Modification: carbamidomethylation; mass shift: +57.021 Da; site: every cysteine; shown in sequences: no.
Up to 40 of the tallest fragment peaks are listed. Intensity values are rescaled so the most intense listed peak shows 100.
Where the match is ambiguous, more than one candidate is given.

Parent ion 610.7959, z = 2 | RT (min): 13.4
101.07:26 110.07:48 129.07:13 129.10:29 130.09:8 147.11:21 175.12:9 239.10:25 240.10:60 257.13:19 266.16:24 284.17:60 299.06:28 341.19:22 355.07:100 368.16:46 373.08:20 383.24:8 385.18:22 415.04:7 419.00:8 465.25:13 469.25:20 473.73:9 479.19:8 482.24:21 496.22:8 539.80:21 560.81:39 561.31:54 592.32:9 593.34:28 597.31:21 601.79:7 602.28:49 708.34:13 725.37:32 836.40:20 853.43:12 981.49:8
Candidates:
1) (pyro)-QQQQQQQGHK - almost certain, 99%
Monoisotopic mass: 1219.5694 Da
Error: +6.4 ppm
Bonds covered: 8 of 9
Species: Homo sapiens
Precursor neutral mass: 1219.577 Da
Order taken from the database: Q1-Q2
Peak identities: y2 = 284.17, b2 = 240.10, p-NH3 2+ = 602.28, imm. H = 110.07, b3 = 368.16, y6 = 725.37, y1-H2O = 129.10, imm. Q = 101.07, y2-H2O = 266.16, int QQQ = 385.18, y3 = 341.19, y1 = 147.11, y5 = 597.31, y4 = 469.25, y7-NH3 = 836.40, int QQ = 257.13, y6-NH3 = 708.34, y7 = 853.43, y8 = 981.49, y1-NH3 = 130.09, b4-NH3 = 479.19, b4 = 496.22, p-H2O 2+ = 601.79

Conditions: Organism: Homo sapiens. Sample conditions: material: cell line; clinical group: cervical cancer; strain: ME180. Enzyme: trypsin. The fragments were produced by HCD.